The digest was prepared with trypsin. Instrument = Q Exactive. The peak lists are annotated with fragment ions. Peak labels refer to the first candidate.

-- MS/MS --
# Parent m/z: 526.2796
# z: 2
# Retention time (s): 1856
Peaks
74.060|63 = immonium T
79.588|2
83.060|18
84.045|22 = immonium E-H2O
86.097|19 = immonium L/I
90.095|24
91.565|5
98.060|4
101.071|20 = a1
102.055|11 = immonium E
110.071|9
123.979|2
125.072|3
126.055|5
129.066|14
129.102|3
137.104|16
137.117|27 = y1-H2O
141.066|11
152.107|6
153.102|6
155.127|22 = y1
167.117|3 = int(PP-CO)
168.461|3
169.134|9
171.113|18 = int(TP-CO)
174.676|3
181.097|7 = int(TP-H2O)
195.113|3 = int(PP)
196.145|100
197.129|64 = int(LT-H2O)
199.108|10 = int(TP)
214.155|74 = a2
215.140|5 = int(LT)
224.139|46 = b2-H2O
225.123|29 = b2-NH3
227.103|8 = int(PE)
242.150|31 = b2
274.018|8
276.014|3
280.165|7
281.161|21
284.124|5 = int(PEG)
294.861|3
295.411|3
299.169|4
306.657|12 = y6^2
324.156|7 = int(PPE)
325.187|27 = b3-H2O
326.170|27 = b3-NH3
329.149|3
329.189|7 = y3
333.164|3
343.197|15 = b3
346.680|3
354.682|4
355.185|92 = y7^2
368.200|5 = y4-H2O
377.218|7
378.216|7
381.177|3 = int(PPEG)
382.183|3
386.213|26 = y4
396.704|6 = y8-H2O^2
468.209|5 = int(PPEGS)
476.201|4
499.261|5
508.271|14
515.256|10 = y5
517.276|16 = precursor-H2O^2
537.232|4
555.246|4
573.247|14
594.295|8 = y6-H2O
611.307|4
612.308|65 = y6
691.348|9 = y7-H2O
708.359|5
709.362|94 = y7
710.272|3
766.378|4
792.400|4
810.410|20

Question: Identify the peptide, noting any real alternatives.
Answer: QLTPPEGSSK(+8)
Match probability: 0.99